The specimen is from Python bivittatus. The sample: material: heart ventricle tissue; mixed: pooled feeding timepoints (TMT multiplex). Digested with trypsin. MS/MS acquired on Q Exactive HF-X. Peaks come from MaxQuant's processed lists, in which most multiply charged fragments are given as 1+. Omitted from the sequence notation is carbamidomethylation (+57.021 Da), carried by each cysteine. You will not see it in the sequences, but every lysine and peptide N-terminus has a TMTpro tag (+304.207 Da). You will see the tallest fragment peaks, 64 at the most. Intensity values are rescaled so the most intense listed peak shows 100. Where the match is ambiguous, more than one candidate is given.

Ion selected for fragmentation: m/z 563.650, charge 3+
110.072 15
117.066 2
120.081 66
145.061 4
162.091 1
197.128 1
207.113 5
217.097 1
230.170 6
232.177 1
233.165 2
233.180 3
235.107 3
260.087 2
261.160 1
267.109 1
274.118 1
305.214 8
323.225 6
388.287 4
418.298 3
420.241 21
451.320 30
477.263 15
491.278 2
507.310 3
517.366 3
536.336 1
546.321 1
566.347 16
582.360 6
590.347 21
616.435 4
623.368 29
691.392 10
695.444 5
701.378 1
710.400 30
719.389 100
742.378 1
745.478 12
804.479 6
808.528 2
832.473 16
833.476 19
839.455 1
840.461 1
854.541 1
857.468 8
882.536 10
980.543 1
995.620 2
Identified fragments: 451.320 (y1 +K) | 566.347 (y2 +D) | 623.368 (y3 +G) | 710.400 (y4 +S) | 857.468 (y5 +F) | 420.241 (b1 +D) | 477.263 (b2 +G) | 590.347 (b3 +I) | 719.389 (b4 +E) | 832.473 (b5 +I) | 839.455 (y5-18) | 701.378 (b4-18) | 691.392 (a4) | 804.479 (a5) | 117.066 (internal SG-28) | 145.061 (internal SG) | 207.113 (internal FS-28) | 217.097 (internal FS-18) | 233.165 (internal IF-28) | 235.107 (internal FS) | 260.087 (internal SGD) | 261.160 (internal IF) | 120.081 (imm F) | 305.214 (cleaved tag)
What it could be: {"DGIEIFSGDK": "high"}
Monoisotopic mass: 1687.9278 Da
Backbone bonds with an ion: 9 of 9
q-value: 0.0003
Protein's organism: Python bivittatus
Neutral mass: 1687.928 Da